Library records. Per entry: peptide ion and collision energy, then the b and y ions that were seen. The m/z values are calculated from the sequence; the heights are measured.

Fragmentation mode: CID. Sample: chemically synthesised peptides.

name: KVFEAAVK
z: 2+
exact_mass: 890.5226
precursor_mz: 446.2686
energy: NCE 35
mz: [147.113, 194.631, 228.171, 246.181, 259.153, 288.163, 317.218, 323.682, 332.687, 373.216, 375.239, 382.221, 388.255, 504.282, 517.298, 575.319, 646.356, 664.366, 745.424, 763.435]
intensity: [6, 1, 6, 3, 1, 1, 2, 1, 1, 1, 1, 1, 11, 3, 7, 1, 6, 100, 18, 90]
ann: ["y(1)+", "y(4)++", "b(2)+", "y(2)+", "y(5)++", "b(5)++", "y(3)+", "b(6)++", "y(6)++", "b(7)++", "b(3)+", "y(7)++", "y(4)+", "b(4)+", "y(5)+", "b(5)+", "b(6)+", "y(6)+", "b(7)+", "y(7)+"]

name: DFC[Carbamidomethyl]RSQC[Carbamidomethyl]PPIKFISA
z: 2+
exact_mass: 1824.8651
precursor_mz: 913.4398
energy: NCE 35
mz: [290.171, 388.239, 423.133, 437.239, 477.681, 526.208, 565.334, 574.734, 579.234, 624.326, 631.276, 666.266, 678.419, 695.324, 702.377, 768.858, 775.471, 782.392, 794.325, 825.400, 855.926, 868.916, 872.524, 954.356, 1032.555, 1051.408, 1148.461, 1160.613, 1247.645, 1261.545, 1389.640, 1403.746, 1536.709, 1563.777, 1649.793]
intensity: [1, 1, 2, 2, 2, 4, 26, 10, 6, 4, 16, 5, 3, 6, 7, 100, 7, 13, 23, 65, 63, 66, 55, 98, 7, 10, 2, 1, 5, 97, 14, 3, 2, 1, 1]
ann: ["y(3)+", "y(7)++", "b(3)+", "y(4)+", "b(7)++", "b(8)++", "y(5)+", "b(9)++", "b(4)+", "y(11)++", "b(10)++", "b(5)+", "y(6)+", "b(11)++", "y(12)++", "b(12)++", "y(7)+", "y(13)++", "b(6)+", "b(13)++", "y(14)++", "b(14)++", "y(8)+", "b(7)+", "y(9)+", "b(8)+", "b(9)+", "y(10)+", "y(11)+", "b(10)+", "b(11)+", "y(12)+", "b(12)+", "y(13)+", "b(13)+"]

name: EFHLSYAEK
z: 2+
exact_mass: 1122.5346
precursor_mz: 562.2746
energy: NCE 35
mz: [276.155, 277.118, 307.650, 347.193, 389.182, 414.177, 424.219, 424.701, 489.222, 497.753, 510.256, 527.261, 597.288, 614.293, 710.372, 777.357, 847.431, 848.394, 977.436, 994.499]
intensity: [3, 2, 1, 4, 1, 17, 100, 100, 1, 24, 12, 9, 52, 1, 41, 1, 16, 9, 7, 1]
ann: ["y(2)+", "b(2)+", "b(5)++", "y(3)+", "b(6)++", "b(3)+", "y(7)++", "b(7)++", "b(8)++", "y(8)++", "y(4)+", "b(4)+", "y(5)+", "b(5)+", "y(6)+", "b(6)+", "y(7)+", "b(7)+", "b(8)+", "y(8)+"]

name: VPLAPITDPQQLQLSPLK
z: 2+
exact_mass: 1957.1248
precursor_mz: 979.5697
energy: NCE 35
mz: [310.213, 357.250, 381.250, 444.282, 478.302, 557.366, 576.343, 591.386, 684.380, 685.424, 692.434, 740.922, 789.448, 798.508, 807.461, 824.967, 881.509, 904.514, 926.567, 930.035, 1032.572, 1054.625, 1151.678, 1160.631, 1266.705, 1273.715, 1367.753, 1401.774, 1480.837, 1514.858, 1577.890, 1601.890, 1648.927, 1762.011, 1812.027, 1859.064]
intensity: [2, 7, 17, 8, 1, 3, 3, 6, 3, 5, 5, 1, 90, 5, 34, 36, 2, 1, 3, 32, 1, 1, 87, 2, 28, 4, 32, 2, 5, 6, 100, 4, 5, 3, 1, 1]
ann: ["b(3)+", "y(3)+", "b(4)+", "y(4)+", "b(5)+", "y(5)+", "y(10)++", "b(6)+", "y(12)++", "y(6)+", "b(7)+", "y(13)++", "y(14)++", "y(7)+", "b(8)+", "y(15)++", "y(16)++", "b(9)+", "y(8)+", "y(17)++", "b(10)+", "y(9)+", "y(10)+", "b(11)+", "y(11)+", "b(12)+", "y(12)+", "b(13)+", "y(13)+", "b(14)+", "y(14)+", "b(15)+", "y(15)+", "y(16)+", "b(17)+", "y(17)+"]

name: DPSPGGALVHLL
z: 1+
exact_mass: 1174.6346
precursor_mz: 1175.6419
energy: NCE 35
mz: [382.245, 397.172, 454.193, 481.313, 511.215, 582.252, 594.397, 665.434, 695.336, 722.456, 779.477, 794.404, 876.530, 931.463, 963.562, 1044.547, 1060.615]
intensity: [1, 1, 1, 1, 1, 1, 1, 1, 2, 1, 2, 8, 16, 9, 14, 25, 100]
ann: ["y(3)+", "b(4)+", "b(5)+", "y(4)+", "b(6)+", "b(7)+", "y(5)+", "y(6)+", "b(8)+", "y(7)+", "y(8)+", "b(9)+", "y(9)+", "b(10)+", "y(10)+", "b(11)+", "y(11)+"]

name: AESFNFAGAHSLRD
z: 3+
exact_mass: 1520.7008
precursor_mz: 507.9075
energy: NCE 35
mz: [201.087, 202.119, 288.119, 290.146, 314.164, 349.683, 378.193, 403.230, 413.712, 435.187, 487.246, 490.262, 516.730, 544.268, 549.230, 560.246, 616.788, 617.802, 627.321, 661.318, 694.839, 696.299, 698.358, 725.839, 755.379, 767.336, 824.357, 826.417, 973.485, 1032.453, 1087.528]
intensity: [14, 1, 2, 1, 1, 1, 4, 1, 4, 38, 5, 10, 1, 14, 1, 1, 1, 15, 1, 100, 1, 1, 1, 3, 1, 1, 1, 1, 1, 1, 1]
ann: ["b(2)+", "y(3)++", "b(3)+", "y(2)+", "y(5)++", "y(6)++", "y(7)++", "y(3)+", "y(8)++", "b(4)+", "y(9)++", "y(4)+", "b(10)++", "y(10)++", "b(5)+", "b(11)++", "b(12)++", "y(11)++", "y(5)+", "y(12)++", "b(13)++", "b(6)+", "y(6)+", "y(13)++", "y(7)+", "b(7)+", "b(8)+", "y(8)+", "y(9)+", "b(10)+", "y(10)+"]

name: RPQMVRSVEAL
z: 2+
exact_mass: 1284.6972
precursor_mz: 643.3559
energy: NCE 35
mz: [203.139, 254.161, 306.668, 332.182, 382.220, 384.719, 387.229, 428.235, 431.250, 452.750, 477.769, 513.260, 518.282, 542.290, 565.305, 577.809, 612.329, 674.383, 768.430, 773.452, 855.462, 904.492, 954.530, 1032.551, 1083.573, 1129.603, 1154.610]
intensity: [3, 5, 1, 2, 3, 21, 2, 15, 1, 1, 8, 7, 1, 100, 13, 70, 21, 8, 2, 4, 1, 7, 1, 7, 1, 36, 1]
ann: ["y(2)+", "b(2)+", "b(5)++", "y(3)+", "b(3)+", "b(6)++", "y(7)++", "b(7)++", "y(4)+", "y(8)++", "b(8)++", "b(4)+", "y(5)+", "b(9)++", "y(10)++", "b(10)++", "b(5)+", "y(6)+", "b(6)+", "y(7)+", "b(7)+", "y(8)+", "b(8)+", "y(9)+", "b(9)+", "y(10)+", "b(10)+"]

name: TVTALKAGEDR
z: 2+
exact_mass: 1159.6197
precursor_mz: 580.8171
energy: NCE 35
mz: [175.119, 201.123, 274.127, 290.146, 302.171, 338.175, 343.216, 371.727, 373.208, 394.717, 419.188, 430.235, 476.210, 480.759, 486.292, 530.293, 547.247, 614.387, 675.342, 685.424, 742.446, 788.426, 859.463, 871.488, 960.511, 986.515]
intensity: [10, 10, 1, 43, 6, 2, 1, 1, 11, 8, 4, 9, 38, 100, 15, 5, 91, 5, 72, 23, 2, 33, 20, 35, 44, 19]
ann: ["y(1)+", "b(2)+", "y(5)++", "y(2)+", "b(3)+", "y(6)++", "b(7)++", "b(8)++", "b(4)+", "y(7)++", "y(3)+", "y(8)++", "y(4)+", "y(9)++", "b(5)+", "y(10)++", "y(5)+", "b(6)+", "y(6)+", "b(7)+", "b(8)+", "y(7)+", "y(8)+", "b(9)+", "y(9)+", "b(10)+"]

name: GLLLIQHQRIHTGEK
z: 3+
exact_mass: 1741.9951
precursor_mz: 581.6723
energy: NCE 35
mz: [167.092, 171.113, 276.155, 284.197, 286.145, 333.177, 388.245, 397.281, 420.738, 434.225, 452.274, 484.767, 510.365, 530.325, 553.297, 571.283, 586.867, 617.326, 638.424, 655.396, 673.868, 684.367, 730.410, 734.431, 775.482, 786.952, 798.952, 840.469, 903.541, 968.527, 1059.642, 1105.586, 1172.726, 1233.645]
intensity: [1, 2, 1, 14, 1, 1, 1, 6, 2, 2, 1, 8, 6, 4, 23, 7, 1, 24, 1, 4, 81, 2, 100, 3, 5, 81, 26, 1, 2, 1, 1, 1, 1, 1]
ann: ["y(3)++", "b(2)+", "y(2)+", "b(3)+", "y(5)++", "y(3)+", "b(7)++", "b(4)+", "y(7)++", "y(4)+", "b(8)++", "y(8)++", "b(5)+", "b(9)++", "y(9)++", "y(5)+", "b(10)++", "y(10)++", "b(6)+", "b(11)++", "y(11)++", "y(6)+", "y(12)++", "b(13)++", "b(7)+", "y(13)++", "b(14)++", "y(7)+", "b(8)+", "y(8)+", "b(9)+", "y(9)+", "b(10)+", "y(10)+"]

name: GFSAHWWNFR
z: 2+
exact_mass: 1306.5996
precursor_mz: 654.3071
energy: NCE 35
mz: [205.097, 250.616, 292.129, 322.187, 363.166, 436.230, 473.228, 500.225, 508.746, 552.262, 567.251, 622.310, 625.796, 686.305, 808.389, 872.384, 945.448, 986.427, 1016.485, 1103.517, 1133.495]
intensity: [3, 1, 4, 6, 1, 17, 50, 30, 15, 31, 1, 63, 5, 26, 100, 11, 33, 5, 6, 6, 5]
ann: ["b(2)+", "b(5)++", "b(3)+", "y(2)+", "b(4)+", "y(3)+", "y(6)++", "b(5)+", "y(7)++", "y(8)++", "b(9)++", "y(4)+", "y(9)++", "b(6)+", "y(5)+", "b(7)+", "y(6)+", "b(8)+", "y(7)+", "y(8)+", "b(9)+"]

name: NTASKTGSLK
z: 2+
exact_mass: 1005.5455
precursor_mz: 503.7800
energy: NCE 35
mz: [147.113, 216.098, 253.153, 260.197, 287.135, 302.158, 317.200, 347.229, 360.716, 374.167, 374.185, 396.235, 404.250, 430.727, 446.759, 603.310, 633.393, 660.331, 720.425, 747.363, 791.462, 860.447, 892.510]
intensity: [6, 28, 2, 29, 25, 4, 3, 11, 13, 23, 23, 26, 14, 15, 100, 46, 38, 8, 92, 31, 38, 16, 6]
ann: ["y(1)+", "b(2)+", "y(5)++", "y(2)+", "b(3)+", "b(6)++", "y(6)++", "y(3)+", "y(7)++", "b(4)+", "b(8)++", "y(8)++", "y(4)+", "b(9)++", "y(9)++", "b(6)+", "y(6)+", "b(7)+", "y(7)+", "b(8)+", "y(8)+", "b(9)+", "y(9)+"]

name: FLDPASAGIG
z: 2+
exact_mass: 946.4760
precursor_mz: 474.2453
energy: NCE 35
mz: [189.123, 246.145, 261.160, 317.182, 376.187, 404.214, 473.239, 475.251, 544.277, 572.304, 631.309, 687.331, 702.346, 759.367, 800.415, 872.451]
intensity: [11, 10, 19, 44, 32, 38, 1, 1, 39, 31, 63, 36, 30, 100, 3, 4]
ann: ["y(2)+", "y(3)+", "b(2)+", "y(4)+", "b(3)+", "y(5)+", "b(4)+", "y(6)+", "b(5)+", "y(7)+", "b(6)+", "y(8)+", "b(7)+", "b(8)+", "y(9)+", "b(9)+"]

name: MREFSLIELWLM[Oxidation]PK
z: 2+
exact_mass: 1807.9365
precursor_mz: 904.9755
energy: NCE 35
mz: [288.149, 391.201, 417.191, 439.234, 503.755, 504.285, 523.291, 560.297, 564.260, 651.292, 653.337, 690.364, 709.879, 761.405, 764.376, 783.396, 803.448, 831.923, 877.460, 932.491, 1006.503, 1045.575, 1119.587, 1158.659, 1245.691, 1305.666, 1392.760, 1418.750, 1521.802, 1565.786]
intensity: [5, 13, 6, 1, 5, 16, 6, 10, 11, 9, 18, 30, 16, 25, 17, 16, 35, 21, 66, 23, 63, 15, 63, 9, 4, 41, 8, 63, 7, 100]
ann: ["b(2)+", "y(3)+", "b(3)+", "b(7)++", "b(8)++", "y(4)+", "y(8)++", "b(9)++", "b(4)+", "b(5)+", "b(10)++", "y(5)+", "b(11)++", "y(12)++", "b(6)+", "b(12)++", "y(6)+", "b(13)++", "b(7)+", "y(7)+", "b(8)+", "y(8)+", "b(9)+", "y(9)+", "y(10)+", "b(10)+", "y(11)+", "b(11)+", "y(12)+", "b(12)+"]

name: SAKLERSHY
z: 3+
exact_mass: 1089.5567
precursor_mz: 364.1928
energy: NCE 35
mz: [144.089, 159.076, 160.074, 182.081, 265.153, 281.640, 287.171, 319.140, 343.203, 346.162, 386.719, 400.255, 402.704, 406.172, 455.249, 466.751, 502.270, 529.298, 562.273, 685.399, 691.316, 772.431, 804.400]
intensity: [1, 6, 1, 19, 1, 5, 1, 2, 11, 10, 1, 2, 15, 1, 100, 64, 14, 1, 1, 1, 2, 1, 2]
ann: ["b(3)++", "b(2)+", "y(2)++", "y(1)+", "b(5)++", "y(4)++", "b(3)+", "y(2)+", "b(6)++", "y(5)++", "b(7)++", "b(4)+", "y(6)++", "y(3)+", "b(8)++", "y(7)++", "y(8)++", "b(5)+", "y(4)+", "b(6)+", "y(5)+", "b(7)+", "y(6)+"]